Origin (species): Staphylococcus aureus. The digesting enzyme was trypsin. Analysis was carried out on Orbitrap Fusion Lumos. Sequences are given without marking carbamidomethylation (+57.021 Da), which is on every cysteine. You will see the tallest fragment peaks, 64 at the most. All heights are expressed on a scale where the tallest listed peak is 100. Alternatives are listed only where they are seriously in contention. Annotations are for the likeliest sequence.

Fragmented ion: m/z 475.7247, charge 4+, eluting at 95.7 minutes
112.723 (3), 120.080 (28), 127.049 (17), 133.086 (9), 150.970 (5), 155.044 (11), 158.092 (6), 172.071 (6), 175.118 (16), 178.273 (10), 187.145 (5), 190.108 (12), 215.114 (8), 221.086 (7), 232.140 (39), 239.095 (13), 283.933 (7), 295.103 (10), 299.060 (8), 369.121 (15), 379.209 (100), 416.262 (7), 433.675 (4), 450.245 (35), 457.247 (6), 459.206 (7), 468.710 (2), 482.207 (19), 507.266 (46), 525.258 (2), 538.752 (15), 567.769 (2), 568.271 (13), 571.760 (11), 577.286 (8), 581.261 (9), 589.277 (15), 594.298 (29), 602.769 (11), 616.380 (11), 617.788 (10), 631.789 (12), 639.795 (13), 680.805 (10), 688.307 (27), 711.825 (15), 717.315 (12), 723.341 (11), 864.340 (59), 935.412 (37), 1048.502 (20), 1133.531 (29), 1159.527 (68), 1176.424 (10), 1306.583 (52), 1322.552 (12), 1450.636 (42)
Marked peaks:
120.08,imm. F
155.04,b2-NH3
158.09,y1-NH3
172.07,b2
175.12,y1
190.11,y3²⁺
215.11,y2-NH3
232.14,y2
379.21,y3
450.25,y4
507.27,y5
594.30,y6
723.34,y7
864.34,b8
1159.53,b11-H2O
1306.58,b12
1450.64,b14
Candidate: GNPTVEVEVLTESGAFGR and a calcium ion in place of two protons (+37.947 Da), position not fixed by the fragments
ID confidence: 0.90
Observed mass: 1898.870 Da